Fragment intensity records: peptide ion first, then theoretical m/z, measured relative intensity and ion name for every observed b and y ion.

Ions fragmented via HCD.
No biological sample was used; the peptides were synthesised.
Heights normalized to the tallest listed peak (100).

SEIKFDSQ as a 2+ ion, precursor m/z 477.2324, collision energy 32
147.076[35.1] y1
217.082[100.0] b2
234.108[16.9] y2
330.166[7.8] b3
458.261[3.9] b4
496.204[7.8] y4
605.329[9.1] b5
624.299[49.3] y5
720.356[28.6] b6
737.383[58.4] y6
807.388[11.7] b7

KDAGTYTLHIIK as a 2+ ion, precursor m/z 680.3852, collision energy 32
147.113[42.0] y1
244.129[14.0] b2
260.197[50.0] y2
315.166[8.0] b3
373.281[13.0] y3
494.248[100.0] b9²⁺
510.340[14.0] y4
550.790[26.0] b10²⁺
607.332[14.0] b11²⁺
623.424[8.0] y5
724.472[12.0] y6
737.346[7.0] b7
850.430[32.0] b8
887.535[9.0] y7
987.489[26.0] b9
1045.604[10.0] y9
1100.573[22.0] b10
1213.658[10.0] b11
1231.668[29.0] y11

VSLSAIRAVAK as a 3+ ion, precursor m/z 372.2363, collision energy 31
147.113[21.0] y1
159.113[21.0] y3²⁺
187.108[10.0] b2
218.150[16.0] y2
317.218[2.0] y3
364.742[5.0] y7²⁺
388.255[2.0] y4
408.259[26.0] y8²⁺
464.801[15.0] y9²⁺
508.317[18.0] y10²⁺
544.357[7.0] y5
657.441[13.0] y6
728.478[24.0] y7
798.483[19.0] b8
815.510[100.0] y8

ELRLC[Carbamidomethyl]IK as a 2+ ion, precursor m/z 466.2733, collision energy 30
147.113[78.0] y1
243.134[1.0] b2
260.197[20.0] y2
336.679[14.0] b5²⁺
345.210[3.0] y5²⁺
399.235[11.0] b3
401.752[87.0] y6²⁺
420.228[12.0] y3
512.319[12.0] b4
533.312[14.0] y4
672.350[100.0] b5
689.413[11.0] y5
785.434[61.0] b6

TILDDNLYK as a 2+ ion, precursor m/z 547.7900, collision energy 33
147.113[17.0] y1
215.139[43.0] b2
310.176[35.0] y2
423.260[13.0] y3
440.724[3.0] y7²⁺
537.303[20.0] y4
652.330[30.0] y5
672.320[7.0] b6
767.357[74.0] y6
880.441[100.0] y7

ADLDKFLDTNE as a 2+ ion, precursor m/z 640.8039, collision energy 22
148.060[87.0] y1
187.071[38.0] b2
262.103[68.0] y2
300.155[25.0] b3
363.151[38.0] y3
415.182[21.0] b4
459.732[4.0] b8²⁺
478.178[54.0] y4
510.256[10.0] b9²⁺
543.277[18.0] b5
547.772[20.0] y9²⁺
567.277[32.0] b10²⁺
591.262[13.0] y5
690.346[26.0] b6
738.330[9.0] y6
803.430[100.0] b7
866.425[11.0] y7
918.457[63.0] b8
981.452[33.0] y8
1019.504[50.0] b9
1094.536[20.0] y9
1133.547[40.0] b10

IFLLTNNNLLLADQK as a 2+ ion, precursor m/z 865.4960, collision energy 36
147.113[4.0] y1
261.160[100.0] b2
275.171[16.0] y2
374.244[21.0] b3
390.198[12.0] y3
461.235[24.0] y4
574.320[24.0] y5
687.404[16.0] y6
800.488[5.0] y7
914.531[4.0] y8
1028.573[4.0] y9
1142.616[4.0] y10
1243.664[6.0] y11
1356.748[3.0] y12

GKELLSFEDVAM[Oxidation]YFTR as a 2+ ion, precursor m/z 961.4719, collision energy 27
175.119[11.0] y1
186.124[27.0] b2
276.167[9.0] y2
315.166[19.0] b3
423.235[12.0] y3
428.250[31.0] b4
541.334[47.0] b5
586.298[13.0] y4
628.366[14.0] b6
733.334[13.0] y5
775.435[13.0] b7
804.371[23.0] y6
868.914[6.0] y14²⁺
903.439[14.0] y7
904.477[18.0] b8
1018.466[22.0] y8
1019.504[22.0] b9
1147.509[41.0] y9
1189.610[6.0] b11
1294.577[35.0] y10
1336.645[8.0] b12
1381.609[100.0] y11
1494.693[42.0] y12
1607.777[14.0] y13
1736.820[4.0] y14

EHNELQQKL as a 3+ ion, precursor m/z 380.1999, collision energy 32
132.102[30.0] y1
260.197[51.0] y2
267.109[86.0] b2
381.152[81.0] b3
388.255[28.0] y3
510.194[100.0] b4
516.314[32.0] y4

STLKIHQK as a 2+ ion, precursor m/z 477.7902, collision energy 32
147.113[42.0] y1
189.087[53.0] b2
275.171[34.0] y2
302.171[3.0] b3
327.208[15.0] y5²⁺
383.750[50.0] y6²⁺
404.737[21.0] b7²⁺
412.230[62.0] y3
430.266[14.0] b4
434.274[34.0] y7²⁺
525.314[86.0] y4
543.350[28.0] b5
653.409[100.0] y5
680.409[48.0] b6
766.493[67.0] y6
808.468[13.0] b7

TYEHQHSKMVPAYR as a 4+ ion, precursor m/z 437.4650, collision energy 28
175.119[8.0] y1
253.640[52.0] y4²⁺
265.118[10.0] b2
266.117[3.0] b6³⁺
303.174[1.0] y5²⁺
338.182[17.0] y2
398.672[1.0] b6²⁺
406.213[4.0] y10³⁺
409.219[34.0] y3
414.529[1.0] b10³⁺
446.880[3.0] b11³⁺
451.900[5.0] y11³⁺
494.914[7.0] y12³⁺
506.272[100.0] y4
531.220[2.0] b4
544.787[3.0] y9²⁺
549.268[15.0] y13³⁺
571.756[17.0] b9²⁺
605.341[6.0] y5
608.816[2.0] y10²⁺
621.290[10.0] b10²⁺
659.278[2.0] b5
677.346[3.0] y11²⁺
736.381[5.0] y6
796.337[1.0] b6
883.369[1.0] b7

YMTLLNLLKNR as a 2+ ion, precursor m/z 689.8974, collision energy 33
175.119[10.0] y1
289.162[17.0] y2
295.111[47.0] b2
379.238[4.0] y6²⁺
396.159[48.0] b3
417.257[26.0] y3
435.780[14.0] y7²⁺
492.322[17.0] y8²⁺
509.243[9.0] b4
530.341[32.0] y4
542.846[56.0] y9²⁺
608.366[26.0] y10²⁺
622.327[3.0] b5
643.425[27.0] y5
736.370[3.0] b6
757.468[100.0] y6
849.454[3.0] b7
870.552[93.0] y7
983.636[39.0] y8
1084.684[91.0] y9
1215.724[7.0] y10

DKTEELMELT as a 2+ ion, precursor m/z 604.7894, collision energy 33
120.066[100.0] y1
233.150[64.0] y2
244.129[19.0] b2
345.177[9.0] b3
358.677[4.0] b6²⁺
362.192[5.0] y3
474.219[16.0] b4
488.718[3.0] b8²⁺
493.233[2.0] y4
603.262[29.0] b5
716.346[71.0] b6
847.387[53.0] b7
976.429[89.0] b8
1089.513[11.0] b9